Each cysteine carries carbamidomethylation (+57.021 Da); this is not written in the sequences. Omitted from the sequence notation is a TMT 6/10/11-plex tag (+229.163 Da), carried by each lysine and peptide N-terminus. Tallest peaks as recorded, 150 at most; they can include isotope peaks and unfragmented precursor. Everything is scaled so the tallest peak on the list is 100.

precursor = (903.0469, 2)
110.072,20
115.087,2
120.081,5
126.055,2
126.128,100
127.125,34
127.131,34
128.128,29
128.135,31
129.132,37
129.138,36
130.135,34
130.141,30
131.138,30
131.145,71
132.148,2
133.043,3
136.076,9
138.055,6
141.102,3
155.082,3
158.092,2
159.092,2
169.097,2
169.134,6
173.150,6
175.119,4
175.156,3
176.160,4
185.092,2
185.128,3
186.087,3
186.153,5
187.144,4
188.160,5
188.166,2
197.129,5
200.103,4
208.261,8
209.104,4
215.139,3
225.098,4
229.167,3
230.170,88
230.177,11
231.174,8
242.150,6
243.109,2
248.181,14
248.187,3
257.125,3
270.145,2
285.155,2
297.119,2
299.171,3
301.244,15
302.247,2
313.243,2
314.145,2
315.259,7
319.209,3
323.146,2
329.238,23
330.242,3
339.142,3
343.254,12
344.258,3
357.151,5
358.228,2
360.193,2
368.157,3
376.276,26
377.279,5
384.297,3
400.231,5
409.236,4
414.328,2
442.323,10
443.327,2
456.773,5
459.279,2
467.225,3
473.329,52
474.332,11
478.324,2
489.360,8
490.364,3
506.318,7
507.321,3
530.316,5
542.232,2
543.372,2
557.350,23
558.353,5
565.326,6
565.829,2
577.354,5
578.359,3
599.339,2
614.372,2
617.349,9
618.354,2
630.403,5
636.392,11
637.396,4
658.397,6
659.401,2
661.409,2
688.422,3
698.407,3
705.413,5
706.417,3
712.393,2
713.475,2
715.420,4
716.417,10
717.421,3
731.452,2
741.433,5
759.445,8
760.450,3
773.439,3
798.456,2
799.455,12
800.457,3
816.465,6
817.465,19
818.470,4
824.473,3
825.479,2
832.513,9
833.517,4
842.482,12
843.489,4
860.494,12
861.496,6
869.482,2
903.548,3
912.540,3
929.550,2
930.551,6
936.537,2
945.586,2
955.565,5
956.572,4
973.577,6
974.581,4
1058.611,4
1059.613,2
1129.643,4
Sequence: VIDTTTLPVYPK (99%)
Molecular formula: C79[13C]8H143N15[15N]2O23; Theoretical neutral mass: 1804.0752 Da; Explained intensity: 67%; Cleavages seen: 10 of 11; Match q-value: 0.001; Protein: Oxysterol-binding protein-related protein 10 (OSBPL10, Q9BXB5); Taxon: Homo sapiens; Neutral mass: 1804.079 Da
Ion assignments:
376.276 y1
473.329 y2
636.392 y3
832.513 y5
329.238 b1
442.323 b2
557.350 b3
658.397 b4
759.445 b5
860.494 b6
973.577 b7
741.433 b5-H2O
842.482 b6-H2O
955.565 b7-H2O
301.244 a1
414.328 a2
630.403 a4
731.452 a5
945.586 a7
360.193 internal-PVY
136.076 Y immonium
230.170 whole tag
126.128 reporter
127.125 reporter
127.131 reporter
128.128 reporter
128.135 reporter
129.132 reporter
129.138 reporter
130.135 reporter
130.141 reporter
131.138 reporter
131.145 reporter
132.148 reporter iso1
231.174 whole tag iso1
302.247 a1 iso1
330.242 b1 iso1
377.279 y1 iso1
443.327 b2 iso1
474.332 y2 iso1
558.353 b3 iso1
637.396 y3 iso1
659.401 b4 iso1
760.450 b5 iso1
833.517 y5 iso1
843.489 b6-H2O iso1
861.496 b6 iso1
956.572 b7-H2O iso1
974.581 b7 iso1
Probable second peptide in the scan: LYAQYFQGDLK (2+, m/z 902.51): y2 489.360, b2 506.318, b3 577.354, y4 661.409, b4 705.413, y6 936.537

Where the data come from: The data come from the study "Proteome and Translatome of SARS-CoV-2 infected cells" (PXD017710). Biological source: Homo sapiens. Recorded for this sample: run type: fraction series; material: cells; fraction: 6. Protein digestion was performed with trypsin. For these measurements the instrument was Q Exactive HF and fragmentation was done by HCD.